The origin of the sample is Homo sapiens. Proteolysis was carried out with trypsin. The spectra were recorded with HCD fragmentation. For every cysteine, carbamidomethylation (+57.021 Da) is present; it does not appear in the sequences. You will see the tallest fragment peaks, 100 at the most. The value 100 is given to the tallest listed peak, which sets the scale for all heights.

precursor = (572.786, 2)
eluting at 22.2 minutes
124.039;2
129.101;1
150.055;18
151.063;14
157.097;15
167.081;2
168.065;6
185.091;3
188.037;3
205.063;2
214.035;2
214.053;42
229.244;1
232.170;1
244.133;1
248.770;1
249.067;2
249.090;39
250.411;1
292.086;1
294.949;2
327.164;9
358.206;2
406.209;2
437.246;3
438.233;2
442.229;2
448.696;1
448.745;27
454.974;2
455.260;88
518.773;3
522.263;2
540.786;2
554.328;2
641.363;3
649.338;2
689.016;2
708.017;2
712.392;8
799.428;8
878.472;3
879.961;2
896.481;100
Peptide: TM[+15.9949]PSASVPPNK
Chance of being right: 99%
Calculated mass: 1143.5594 Da; Explained intensity: 67%; Taxon: Homo sapiens; Residues whose order the peaks leave open: P9-K11
Marked peaks: {"896.48": "y9", "455.26": "y4", "249.09": "b2", "448.75": "y9^2+", "799.43": "y8", "712.39": "y7", "185.09": "b2-64", "878.47": "y9-18", "641.36": "y6", "522.26": "y10^2+", "358.21": "y3", "540.79": "precursor-64^2+", "442.23": "internal PSASV", "438.23": "y4-17", "554.33": "y5", "129.10": "y1-18"}